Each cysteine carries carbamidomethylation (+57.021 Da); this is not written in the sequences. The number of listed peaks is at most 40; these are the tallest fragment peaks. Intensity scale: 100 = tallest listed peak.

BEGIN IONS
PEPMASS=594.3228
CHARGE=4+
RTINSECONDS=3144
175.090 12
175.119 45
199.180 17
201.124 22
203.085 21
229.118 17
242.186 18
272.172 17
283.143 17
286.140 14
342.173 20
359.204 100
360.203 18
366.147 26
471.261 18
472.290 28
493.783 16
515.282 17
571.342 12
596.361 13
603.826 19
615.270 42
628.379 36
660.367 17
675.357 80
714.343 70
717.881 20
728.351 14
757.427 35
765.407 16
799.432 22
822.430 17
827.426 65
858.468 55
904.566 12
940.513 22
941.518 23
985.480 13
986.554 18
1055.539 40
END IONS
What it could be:
- VDRDEVLLDIGYKTEGVIPSR (confident)
Mods: none | Theoretical neutral mass: 2373.2540 Da | Matched intensity: 69% | Cleavages seen: 13 of 20 | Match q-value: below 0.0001 | Protein match: 30S ribosomal protein S1 (rpsA, A0ABY6I3I2) | Order not shown by the fragments: V1-E5, G11-Y12, G16-V17, P19-S20
Fragment ions:
y1 175.119
int. EV-CO 201.124
int. EV 229.118
int. DIG 286.140
y3-NH3 342.173
y3 359.204
y4 472.290
y9++ 493.783
y11++ 603.826
b5 615.270
y6 628.379
y12++ 660.367
b6 714.343
y13++ 717.881
y7 757.427
y14-H2O++ 765.407
a7 799.432
b7 827.426
y8 858.468
b8 940.513
b8 isotope 941.518
y9 986.554
b9 1055.539

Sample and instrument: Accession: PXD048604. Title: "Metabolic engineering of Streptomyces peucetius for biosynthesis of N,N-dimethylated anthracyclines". The sample comes from Streptomyces peucetius subsp. caesius. The industrial Streptomyces peucetius strain G001 was engineered with aclarubicin and rhodomycin pathway genes and a dnrS deletion to produce N,N-dimethylated anthracyclines. Label-free quantitative proteomics of the engineered strain MAG304, grown in E1 medium and harvested after 2, 3 or 4 days, was used to check whether the P450 DoxA is abundant enough. Protein cleavage by trypsin. The measurements used Q Exactive HF as the mass spectrometer and HCD for fragmentation.